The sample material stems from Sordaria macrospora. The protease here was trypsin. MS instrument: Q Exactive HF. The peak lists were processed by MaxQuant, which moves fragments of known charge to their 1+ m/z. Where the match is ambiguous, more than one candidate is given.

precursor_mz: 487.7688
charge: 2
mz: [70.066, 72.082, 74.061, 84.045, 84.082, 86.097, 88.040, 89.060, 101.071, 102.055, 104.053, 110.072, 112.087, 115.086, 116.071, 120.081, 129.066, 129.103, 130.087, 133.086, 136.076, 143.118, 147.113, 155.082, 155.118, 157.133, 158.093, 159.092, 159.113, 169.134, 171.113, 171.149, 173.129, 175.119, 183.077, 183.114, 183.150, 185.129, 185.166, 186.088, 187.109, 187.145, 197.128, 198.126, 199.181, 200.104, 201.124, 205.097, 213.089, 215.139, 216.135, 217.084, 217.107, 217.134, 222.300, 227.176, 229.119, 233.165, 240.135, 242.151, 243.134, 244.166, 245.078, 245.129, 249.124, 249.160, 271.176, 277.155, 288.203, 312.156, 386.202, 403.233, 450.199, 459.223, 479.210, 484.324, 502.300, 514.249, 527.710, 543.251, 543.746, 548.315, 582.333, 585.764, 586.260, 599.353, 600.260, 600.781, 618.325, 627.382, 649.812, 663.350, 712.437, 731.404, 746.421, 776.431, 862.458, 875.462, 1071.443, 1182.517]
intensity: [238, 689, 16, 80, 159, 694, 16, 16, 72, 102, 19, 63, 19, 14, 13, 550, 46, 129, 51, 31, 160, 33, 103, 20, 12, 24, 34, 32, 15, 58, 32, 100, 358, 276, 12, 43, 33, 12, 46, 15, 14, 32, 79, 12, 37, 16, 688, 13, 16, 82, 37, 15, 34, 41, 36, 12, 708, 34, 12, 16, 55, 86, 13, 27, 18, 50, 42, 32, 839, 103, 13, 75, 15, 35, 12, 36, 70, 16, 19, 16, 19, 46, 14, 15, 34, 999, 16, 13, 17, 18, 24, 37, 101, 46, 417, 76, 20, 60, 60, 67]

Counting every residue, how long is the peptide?
Peptide length = 8 residues.

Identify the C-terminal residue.
The residue is arginine (R).

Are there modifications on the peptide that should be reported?
Negative.

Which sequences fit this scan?
1. VEFPVDIR | firm, 99%

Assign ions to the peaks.
m/z 70.066: imm P
m/z 72.082: imm V
m/z 84.045: imm E-18
m/z 86.097: imm L/I
m/z 88.040: imm D
m/z 102.055: imm E
m/z 112.087: imm R-17
m/z 120.081: imm F
m/z 158.093: y1-17
m/z 169.134: internal PV-28
m/z 175.119: y1
m/z 197.128: internal PV
m/z 201.124: a2
m/z 217.134: internal FP-28
m/z 229.119: b2
m/z 245.129: internal FP
m/z 271.176: y2-17
m/z 288.203: y2
m/z 312.156: internal PVD
m/z 386.202: y3-17
m/z 403.233: y3
m/z 459.223: internal FPVD
m/z 502.300: y4
m/z 599.353: y5
m/z 746.421: y6
m/z 875.462: y7

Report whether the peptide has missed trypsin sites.
Missed cleavages: none.

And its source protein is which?
Alpha-mannosidase (SMACR_00353, A0A8S8ZHH8), residues 847 to 854.